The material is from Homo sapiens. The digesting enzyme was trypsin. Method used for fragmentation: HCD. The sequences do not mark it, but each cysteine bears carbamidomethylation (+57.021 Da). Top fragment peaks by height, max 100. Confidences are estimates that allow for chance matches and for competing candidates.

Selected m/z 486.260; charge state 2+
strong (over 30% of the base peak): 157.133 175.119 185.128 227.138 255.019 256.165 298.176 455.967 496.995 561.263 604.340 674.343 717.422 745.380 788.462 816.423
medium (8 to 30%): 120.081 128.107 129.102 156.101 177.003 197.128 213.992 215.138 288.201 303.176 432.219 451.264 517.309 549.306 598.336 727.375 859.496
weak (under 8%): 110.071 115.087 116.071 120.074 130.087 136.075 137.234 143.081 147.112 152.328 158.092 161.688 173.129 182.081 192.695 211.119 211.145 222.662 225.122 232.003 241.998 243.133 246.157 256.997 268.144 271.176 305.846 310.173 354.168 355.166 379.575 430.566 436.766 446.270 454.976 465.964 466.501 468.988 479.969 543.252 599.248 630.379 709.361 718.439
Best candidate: [Acetyl]-LAALEEQR - high, 99%
Modified residues: acetylation on the N-terminus; Calculated monoisotopic mass: 970.5084 Da; Source protein: Pescadillo homolog (PES1, O00541); Location: 496-503; Taxon: Homo sapiens; Precursor neutral mass: 970.505 Da; Residues whose order the peaks leave open: none
Fragment matches: 674.343 y5 | 561.263 y4 | 227.138 b2 | 745.380 y6 | 298.176 b3 | 816.423 y7 | 175.119 y1 | 256.165 internal AAL | 303.176 y2 | 156.101 b1 | 128.107 a1 | 432.219 y3 | 727.375 y6-H2O | 158.092 y1-NH3 | 543.252 y4-H2O